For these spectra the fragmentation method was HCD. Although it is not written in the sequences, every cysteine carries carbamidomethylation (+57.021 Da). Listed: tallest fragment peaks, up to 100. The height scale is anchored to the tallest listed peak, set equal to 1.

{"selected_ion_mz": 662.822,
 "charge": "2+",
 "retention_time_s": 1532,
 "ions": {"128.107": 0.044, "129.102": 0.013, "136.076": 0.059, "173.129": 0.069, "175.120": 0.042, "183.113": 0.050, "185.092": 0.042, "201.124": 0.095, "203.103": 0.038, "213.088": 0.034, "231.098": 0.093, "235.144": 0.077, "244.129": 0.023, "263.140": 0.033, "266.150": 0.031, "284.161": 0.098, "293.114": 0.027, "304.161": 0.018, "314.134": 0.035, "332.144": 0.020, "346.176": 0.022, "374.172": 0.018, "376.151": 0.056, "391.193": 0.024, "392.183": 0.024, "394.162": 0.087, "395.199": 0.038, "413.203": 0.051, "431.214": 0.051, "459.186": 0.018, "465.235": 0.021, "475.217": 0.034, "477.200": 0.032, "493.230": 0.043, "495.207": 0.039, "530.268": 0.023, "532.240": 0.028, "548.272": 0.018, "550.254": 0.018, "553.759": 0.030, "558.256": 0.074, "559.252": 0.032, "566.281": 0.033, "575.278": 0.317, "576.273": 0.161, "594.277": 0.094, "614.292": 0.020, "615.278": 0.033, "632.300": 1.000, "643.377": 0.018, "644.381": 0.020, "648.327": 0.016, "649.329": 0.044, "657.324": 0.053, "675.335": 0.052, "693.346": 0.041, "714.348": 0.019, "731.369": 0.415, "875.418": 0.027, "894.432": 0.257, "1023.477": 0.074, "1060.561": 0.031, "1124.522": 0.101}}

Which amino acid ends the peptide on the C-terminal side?
Arginine, R.

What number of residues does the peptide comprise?
The peptide is 12 residues long.

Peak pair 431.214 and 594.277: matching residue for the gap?
A gap of 163.063 fits tyrosine (Y), residue mass 163.063.

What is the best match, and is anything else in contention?
VTTEYVGPSSER, almost certain

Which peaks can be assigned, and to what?
175.12 y1, 304.16 y2, 391.19 y3, 575.28 y5, 632.30 y6, 731.37 y7, 894.43 y8, 1023.48 y9, 1124.52 y10, 201.12 b2, 431.21 b4, 594.28 b5, 693.35 b6, 558.26 y5-NH3, 614.29 y6-H2O, 615.28 y6-NH3, 714.35 y7-NH3, 553.76 y10-H2O 2+, 183.11 b2-H2O, 284.16 b3-H2O, 413.20 b4-H2O, 675.34 b6-H2O, 173.13 a2, 566.28 a5, 185.09 int(PS), 203.10 int(TT), 213.09 int(TE-H2O), 231.10 int(TE), 235.14 int(YV-CO), 263.14 int(YV), 293.11 int(EY), 314.13 int(TTE-H2O), 332.14 int(TTE), 374.17 int(EYV-H2O), 376.15 int(TEY-H2O), 392.18 int(EYV), 394.16 int(TEY), 493.23 int(TEYV), 495.21 int(TTEY), 136.08 immonium Y

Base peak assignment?
Ion: y6. m/z: 632.300. Corresponds to the last 6 residues (GPSSER), charge 1+.

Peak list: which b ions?
b2, b4, b5 and b6.